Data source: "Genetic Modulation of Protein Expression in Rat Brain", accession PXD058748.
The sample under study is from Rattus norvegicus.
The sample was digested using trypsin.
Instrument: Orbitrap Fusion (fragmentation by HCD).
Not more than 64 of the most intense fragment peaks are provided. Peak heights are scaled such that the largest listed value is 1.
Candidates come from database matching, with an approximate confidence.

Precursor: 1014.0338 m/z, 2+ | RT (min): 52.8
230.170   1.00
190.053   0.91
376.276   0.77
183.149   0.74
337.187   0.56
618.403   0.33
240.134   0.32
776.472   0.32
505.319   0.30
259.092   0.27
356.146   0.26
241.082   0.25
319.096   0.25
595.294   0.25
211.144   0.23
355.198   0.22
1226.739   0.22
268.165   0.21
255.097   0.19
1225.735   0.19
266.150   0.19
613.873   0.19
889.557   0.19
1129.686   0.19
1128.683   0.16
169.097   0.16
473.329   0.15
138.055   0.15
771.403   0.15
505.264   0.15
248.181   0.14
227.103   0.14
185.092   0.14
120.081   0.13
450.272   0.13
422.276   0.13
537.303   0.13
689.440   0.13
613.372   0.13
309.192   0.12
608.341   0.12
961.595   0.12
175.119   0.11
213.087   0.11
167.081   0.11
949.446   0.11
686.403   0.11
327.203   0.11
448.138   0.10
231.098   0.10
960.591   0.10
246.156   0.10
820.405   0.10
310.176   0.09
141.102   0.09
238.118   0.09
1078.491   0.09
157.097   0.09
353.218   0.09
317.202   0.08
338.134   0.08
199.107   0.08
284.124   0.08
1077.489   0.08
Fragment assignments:
230.170  whole tag
190.053  b1
376.276  y1
337.187  internal PPAA
618.403  y3
240.134  internal PAA
776.472  y5
505.319  y2
356.146  internal EEP
319.096  b2
355.198  internal PLGS
1226.739  y10 M+1
268.165  internal PLG
255.097  b2-CH4SO
1225.735  y10
266.150  internal PPA
613.873  y10^2 M+1
889.557  y6
1129.686  y9 M+1
1128.683  y9
450.272  internal PPAAL
537.303  internal PPAALS
689.440  y4
613.372  y10^2
961.595  y7 M+1
448.138  b3
960.591  y7
353.218  internal PAAL
338.134  internal EEP-H2O
Candidate: [Acetyl]-M[Oxidation]EEPLGSPPAALSALEK[TMT6plex]
How sure: 0.99
Alternative assignments: -
Modified residues: acetylation on the N-terminus, oxidation on M1 and a TMT 6/10/11-plex tag on K17
Calculated monoisotopic mass: 2026.0495 Da
Backbone bonds with an ion: 12 of 16
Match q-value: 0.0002
Measured neutral mass: 2026.053 Da
Stretches of unproven order: P4-S7, P9-A10